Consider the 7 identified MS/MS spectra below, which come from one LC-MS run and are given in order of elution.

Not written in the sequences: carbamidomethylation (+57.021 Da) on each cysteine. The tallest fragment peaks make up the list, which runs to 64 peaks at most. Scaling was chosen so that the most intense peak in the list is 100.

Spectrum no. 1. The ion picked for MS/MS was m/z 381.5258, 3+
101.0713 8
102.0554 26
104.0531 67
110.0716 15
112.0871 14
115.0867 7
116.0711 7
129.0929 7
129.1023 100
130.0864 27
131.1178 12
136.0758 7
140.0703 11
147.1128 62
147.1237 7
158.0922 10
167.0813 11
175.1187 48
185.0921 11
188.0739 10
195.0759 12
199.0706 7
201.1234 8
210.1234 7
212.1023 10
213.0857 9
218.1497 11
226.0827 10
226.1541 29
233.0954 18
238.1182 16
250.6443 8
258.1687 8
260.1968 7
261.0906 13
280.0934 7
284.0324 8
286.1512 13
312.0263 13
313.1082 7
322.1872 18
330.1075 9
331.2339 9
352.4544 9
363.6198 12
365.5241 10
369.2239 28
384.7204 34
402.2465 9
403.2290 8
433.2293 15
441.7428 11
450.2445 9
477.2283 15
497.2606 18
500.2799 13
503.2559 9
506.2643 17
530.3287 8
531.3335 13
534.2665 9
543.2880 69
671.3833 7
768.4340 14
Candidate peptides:
1. MENPKPNNAK (confidence 99%)
Order not shown by the fragments: P6-N8
Assigned peaks:
Imm-E: 102.0554
Imm-M: 104.0531
y1-H2O: 129.1023
y1-NH3: 130.0864
y1: 147.1128
y2-NH3: 201.1234
y2: 218.1497
a2: 233.0954
b2: 261.0906
y7 2+: 384.7204
y8-NH3 2+: 433.2293
y8 2+: 441.7428
y9-H2O 2+: 497.2606
y9 2+: 506.2643
y5: 543.2880
y6: 671.3833
y7: 768.4340

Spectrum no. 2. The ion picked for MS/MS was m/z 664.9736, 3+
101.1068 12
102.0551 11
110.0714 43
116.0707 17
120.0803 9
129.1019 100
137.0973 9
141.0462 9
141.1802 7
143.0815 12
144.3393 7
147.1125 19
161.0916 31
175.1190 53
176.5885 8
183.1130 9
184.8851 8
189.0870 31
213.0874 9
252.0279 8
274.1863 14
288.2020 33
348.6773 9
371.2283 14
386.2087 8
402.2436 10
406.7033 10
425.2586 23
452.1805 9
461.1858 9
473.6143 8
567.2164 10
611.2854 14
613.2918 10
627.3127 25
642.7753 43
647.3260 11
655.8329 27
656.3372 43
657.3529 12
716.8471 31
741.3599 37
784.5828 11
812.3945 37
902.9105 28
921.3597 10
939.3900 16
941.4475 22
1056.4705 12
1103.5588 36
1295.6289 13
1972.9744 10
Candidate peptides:
1. STDEQHGPSLEANSDHLR (confidence 99%)
Order not shown by the fragments: S1-T2, D3-Q5, G7-S9, S14-D15
Assigned peaks:
Imm-E: 102.0551
Imm-H: 110.0714
a2: 161.0916
y1: 175.1190
b2: 189.0870
y2: 288.2020
y7 2+: 406.7033
y3: 425.2586
b9-H2O 2+: 461.1858
y11-NH3 2+: 611.2854
y5: 627.3127
y13 2+: 716.8471
y6: 741.3599
y7: 812.3945
y16 2+: 902.9105
b9-H2O: 921.3597
b9: 939.3900
y8: 941.4475
y12: 1295.6289

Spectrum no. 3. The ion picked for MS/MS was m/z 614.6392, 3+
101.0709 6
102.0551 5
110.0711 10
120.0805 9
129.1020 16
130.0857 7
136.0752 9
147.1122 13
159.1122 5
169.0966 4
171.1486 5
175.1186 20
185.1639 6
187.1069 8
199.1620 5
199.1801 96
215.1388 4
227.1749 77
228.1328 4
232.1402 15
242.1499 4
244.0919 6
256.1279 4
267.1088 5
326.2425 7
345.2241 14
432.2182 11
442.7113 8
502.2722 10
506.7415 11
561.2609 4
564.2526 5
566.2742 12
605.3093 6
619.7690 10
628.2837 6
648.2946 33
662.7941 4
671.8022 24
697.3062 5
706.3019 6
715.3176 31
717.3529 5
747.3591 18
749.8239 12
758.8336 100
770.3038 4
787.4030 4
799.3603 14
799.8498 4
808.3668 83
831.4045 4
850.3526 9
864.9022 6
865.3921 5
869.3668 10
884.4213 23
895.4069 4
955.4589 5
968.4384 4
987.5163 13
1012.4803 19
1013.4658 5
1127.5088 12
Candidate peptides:
1. LLVSSSQDGAHVSEAEGR (confidence 99%)
Order not shown by the fragments: A15-E16
Assigned peaks:
Imm-Q: 101.0709
Imm-E: 102.0551
Imm-H: 110.0711
int(VS-CO): 159.1122
int(VS-H2O): 169.0966
y1: 175.1186
int(VS): 187.1069
a2: 199.1801
b2: 227.1749
y2: 232.1402
int(QD): 244.0919
b3: 326.2425
y4: 432.2182
y8 2+: 442.7113
y10 2+: 506.7415
y5: 561.2609
y11 2+: 564.2526
y12-NH3 2+: 619.7690
y12 2+: 628.2837
y6: 648.2946
y13-H2O 2+: 662.7941
y13 2+: 671.8022
y14-H2O 2+: 706.3019
y14 2+: 715.3176
y7: 747.3591
y15-H2O 2+: 749.8239
y15 2+: 758.8336
y16-H2O 2+: 799.3603
y16-NH3 2+: 799.8498
y16 2+: 808.3668
y17 2+: 864.9022
y8: 884.4213
y9: 955.4589
y10: 1012.4803
y11: 1127.5088

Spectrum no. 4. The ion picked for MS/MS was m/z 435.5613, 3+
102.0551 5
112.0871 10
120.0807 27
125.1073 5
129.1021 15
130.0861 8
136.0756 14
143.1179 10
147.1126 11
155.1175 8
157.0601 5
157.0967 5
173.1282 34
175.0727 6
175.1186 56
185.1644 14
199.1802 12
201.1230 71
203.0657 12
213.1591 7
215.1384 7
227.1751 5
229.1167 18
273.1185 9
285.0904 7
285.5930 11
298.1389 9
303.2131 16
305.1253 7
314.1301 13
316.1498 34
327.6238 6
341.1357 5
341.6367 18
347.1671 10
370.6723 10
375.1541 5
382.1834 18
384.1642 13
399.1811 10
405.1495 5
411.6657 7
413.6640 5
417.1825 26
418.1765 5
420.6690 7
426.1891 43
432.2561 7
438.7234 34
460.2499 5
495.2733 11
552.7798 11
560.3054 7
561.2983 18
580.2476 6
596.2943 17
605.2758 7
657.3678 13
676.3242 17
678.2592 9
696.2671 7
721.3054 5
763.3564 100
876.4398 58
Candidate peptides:
1. LSDILSDEEKR (confidence 99%)
Order not shown by the fragments: none
Assigned peaks:
Imm-E: 102.0551
Imm-R-NH3: 112.0871
a2: 173.1282
int(SD-CO): 175.0727
y1: 175.1186
int(IL-CO): 199.1802
b2: 201.1230
int(SD): 203.0657
int(IL): 227.1751
int(DI): 229.1167
b3-H2O: 298.1389
y2: 303.2131
b3: 316.1498
y6 2+: 382.1834
y3: 432.2561
y7 2+: 438.7234
y9 2+: 552.7798
y4: 561.2983
y10 2+: 596.2943
y5: 676.3242
y6: 763.3564
y7: 876.4398

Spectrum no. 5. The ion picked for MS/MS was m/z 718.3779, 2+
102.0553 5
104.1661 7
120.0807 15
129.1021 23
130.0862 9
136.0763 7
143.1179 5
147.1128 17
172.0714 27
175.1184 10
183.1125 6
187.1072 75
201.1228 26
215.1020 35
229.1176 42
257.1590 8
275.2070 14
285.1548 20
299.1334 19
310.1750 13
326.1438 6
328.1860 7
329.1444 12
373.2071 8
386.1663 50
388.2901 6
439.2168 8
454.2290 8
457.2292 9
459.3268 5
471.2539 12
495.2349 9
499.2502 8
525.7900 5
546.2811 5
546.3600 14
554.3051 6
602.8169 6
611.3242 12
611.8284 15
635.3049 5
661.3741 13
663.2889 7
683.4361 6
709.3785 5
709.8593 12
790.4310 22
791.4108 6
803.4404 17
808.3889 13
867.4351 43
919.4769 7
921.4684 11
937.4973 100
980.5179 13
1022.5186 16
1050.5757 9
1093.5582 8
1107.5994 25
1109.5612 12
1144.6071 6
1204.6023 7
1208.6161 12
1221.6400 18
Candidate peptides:
1. DVNGIFEDSALKK (confidence 99%)
Order not shown by the fragments: D1-V2, E7-D8
Assigned peaks:
Imm-E: 102.0553
Imm-F: 120.0807
y1-H2O: 129.1021
y1-NH3: 130.0862
y1: 147.1128
int(NG): 172.0714
a2: 187.1072
b2: 215.1020
y2: 275.2070
int(NGI): 285.1548
b3: 329.1444
b4: 386.1663
y3: 388.2901
y4: 459.3268
a5: 471.2539
b5: 499.2502
y9 2+: 525.7900
y5: 546.3600
y10 2+: 554.3051
y11-NH3 2+: 602.8169
y11 2+: 611.3242
y11 2+ isotope: 611.8284
parent-NH3 2+: 709.8593
y7: 790.4310
y8-H2O: 919.4769
y8: 937.4973
y9: 1050.5757
y10: 1107.5994
y11: 1221.6400

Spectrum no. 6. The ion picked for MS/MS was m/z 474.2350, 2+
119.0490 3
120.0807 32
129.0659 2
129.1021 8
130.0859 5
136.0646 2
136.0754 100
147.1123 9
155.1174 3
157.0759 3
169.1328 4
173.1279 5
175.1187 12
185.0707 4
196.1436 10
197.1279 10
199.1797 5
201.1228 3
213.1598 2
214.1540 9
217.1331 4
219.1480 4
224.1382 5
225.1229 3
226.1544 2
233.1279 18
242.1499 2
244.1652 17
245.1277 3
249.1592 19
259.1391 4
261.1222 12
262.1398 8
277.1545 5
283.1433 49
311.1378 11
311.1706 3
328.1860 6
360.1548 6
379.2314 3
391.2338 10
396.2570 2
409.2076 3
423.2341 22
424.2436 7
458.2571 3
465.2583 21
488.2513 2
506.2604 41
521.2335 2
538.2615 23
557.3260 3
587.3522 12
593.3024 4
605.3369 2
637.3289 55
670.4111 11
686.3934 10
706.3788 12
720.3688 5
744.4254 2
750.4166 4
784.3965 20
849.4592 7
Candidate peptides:
1. YFVDFTR (confidence 99%)
Protein: Uncharacterized protein (AXG93_4888s1070, A0A176VH96)
Protein positions: 398-404
Protein's organism: Marchantia polymorpha
Order not shown by the fragments: F5-T6
Assigned peaks:
Imm-F: 120.0807
Imm-Y: 136.0754
y1: 175.1187
y2-NH3: 259.1391
y4-NH3 2+: 261.1222
a2: 283.1433
b2: 311.1378
y3: 423.2341
y4-NH3: 521.2335
y4: 538.2615
y5: 637.3289
y6: 784.3965

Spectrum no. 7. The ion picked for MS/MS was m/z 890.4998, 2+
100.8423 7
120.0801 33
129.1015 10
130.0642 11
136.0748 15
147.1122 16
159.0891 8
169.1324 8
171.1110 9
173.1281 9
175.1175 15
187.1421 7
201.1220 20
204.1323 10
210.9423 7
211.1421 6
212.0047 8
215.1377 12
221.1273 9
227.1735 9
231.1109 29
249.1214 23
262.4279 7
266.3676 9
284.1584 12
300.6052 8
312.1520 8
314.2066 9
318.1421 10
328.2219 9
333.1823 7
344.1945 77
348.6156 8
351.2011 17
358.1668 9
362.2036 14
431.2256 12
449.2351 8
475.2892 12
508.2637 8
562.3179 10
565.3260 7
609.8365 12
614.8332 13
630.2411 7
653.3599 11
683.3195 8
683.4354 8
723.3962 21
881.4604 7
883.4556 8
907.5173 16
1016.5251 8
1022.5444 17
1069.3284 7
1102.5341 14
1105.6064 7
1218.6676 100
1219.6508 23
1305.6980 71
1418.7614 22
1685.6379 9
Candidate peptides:
1. FTLLSPVDALGTTIFGK (confidence 99%)
Order not shown by the fragments: F1-T2, P6-V7, A9-L10, G11-T12, T13-I14
Assigned peaks:
Imm-F: 120.0801
y1-H2O: 129.1015
y1: 147.1122
int(LG): 171.1110
int(LS-CO): 173.1281
int(TL-CO): 187.1421
int(LS): 201.1220
y2: 204.1323
int(TL): 215.1377
a2: 221.1273
int(LL): 227.1735
b2-H2O: 231.1109
b2: 249.1214
int(SPV): 284.1584
int(PVD): 312.1520
int(LLS): 314.2066
int(TLL): 328.2219
b3-H2O: 344.1945
y3: 351.2011
b3: 362.2036
b4: 475.2892
b5: 562.3179
y5: 565.3260
y12 2+: 609.8365
y13 2+: 653.3599
y7: 723.3962
y9: 907.5173
y10: 1022.5444
y12: 1218.6676
y13: 1305.6980
y14: 1418.7614

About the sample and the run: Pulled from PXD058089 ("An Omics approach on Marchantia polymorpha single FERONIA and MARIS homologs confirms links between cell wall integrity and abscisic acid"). Organism(s): Marchantia polymorpha. The sample: run type: fraction series; material: thallus with rhizoids; pooled conditions: Tak-1, Tak-2, Mpfer-1, Mpmri-1; extract: strong cation exchange fractionation; fraction: SCX fraction 7. The protease here was trypsin. The spectra come from Q Exactive Plus, and fragmentation was by HCD.